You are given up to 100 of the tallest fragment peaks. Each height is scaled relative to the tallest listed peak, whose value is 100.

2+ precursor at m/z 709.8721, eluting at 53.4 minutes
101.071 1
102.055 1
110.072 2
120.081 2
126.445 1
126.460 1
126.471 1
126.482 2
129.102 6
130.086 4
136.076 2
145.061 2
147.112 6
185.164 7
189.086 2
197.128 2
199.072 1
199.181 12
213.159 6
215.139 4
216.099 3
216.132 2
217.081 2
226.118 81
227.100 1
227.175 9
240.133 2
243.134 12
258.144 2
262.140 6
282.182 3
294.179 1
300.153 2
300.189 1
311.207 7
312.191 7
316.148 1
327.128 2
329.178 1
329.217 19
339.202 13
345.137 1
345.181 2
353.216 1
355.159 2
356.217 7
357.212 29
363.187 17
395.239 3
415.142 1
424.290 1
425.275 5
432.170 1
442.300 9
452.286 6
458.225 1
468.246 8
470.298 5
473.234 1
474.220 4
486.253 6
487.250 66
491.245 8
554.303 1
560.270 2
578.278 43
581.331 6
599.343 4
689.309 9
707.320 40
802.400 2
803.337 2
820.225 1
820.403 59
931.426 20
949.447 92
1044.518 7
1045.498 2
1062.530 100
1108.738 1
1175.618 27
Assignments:
m/z 147.112: y1 +K
m/z 262.140: y2 +D
m/z 363.187: y3 +T
m/z 491.245: y4 +Q
m/z 578.278: y5 +S
m/z 707.320: y6 +E
m/z 820.403: y7 +L
m/z 949.447: y8 +E
m/z 1062.530: y9 +L
m/z 1175.618: y10 +I
m/z 145.061: b2 +GS
m/z 357.212: b4 +VI
m/z 470.298: b5 +L
m/z 599.343: b6 +E
m/z 129.102: y1-18
m/z 130.086: y1-17
m/z 473.234: y4-18
m/z 474.220: y4-17
m/z 560.270: y5-18
m/z 689.309: y6-18
m/z 802.400: y7-18
m/z 1044.518: y9-18
m/z 1045.498: y9-17
m/z 226.118: b3-18
m/z 339.202: b4-18
m/z 452.286: b5-18
m/z 581.331: b6-18
m/z 216.132: a3
m/z 329.217: a4
m/z 442.300: a5
m/z 185.164: int(VI-28)
m/z 189.086: int(ES-28)
m/z 199.072: int(ES-18)
m/z 199.181: int(IL-28)
m/z 213.159: int(VI)
m/z 215.139: int(LE-28)
m/z 216.099: int(SQ)
m/z 217.081: int(ES)
m/z 227.175: int(IL)
m/z 243.134: int(LE)
m/z 282.182: int(SVI-18)
m/z 300.189: int(SVI)
m/z 356.217: int(ILE)
m/z 432.170: int(SQTD)
m/z 458.225: int(LESQ)
m/z 101.071: immonium Q
m/z 102.055: immonium E
Best candidate: GSVILELESQTDK
Chance of being right: 0.99
Runners-up: none close
Molecular formula: C60H103N15O24
Bonds covered: 11 of 12
Protein's organism: Sordaria macrospora

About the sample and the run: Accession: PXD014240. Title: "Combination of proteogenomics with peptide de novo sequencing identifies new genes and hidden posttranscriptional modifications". The biological source of the sample is Sordaria macrospora. The digestion used trypsin.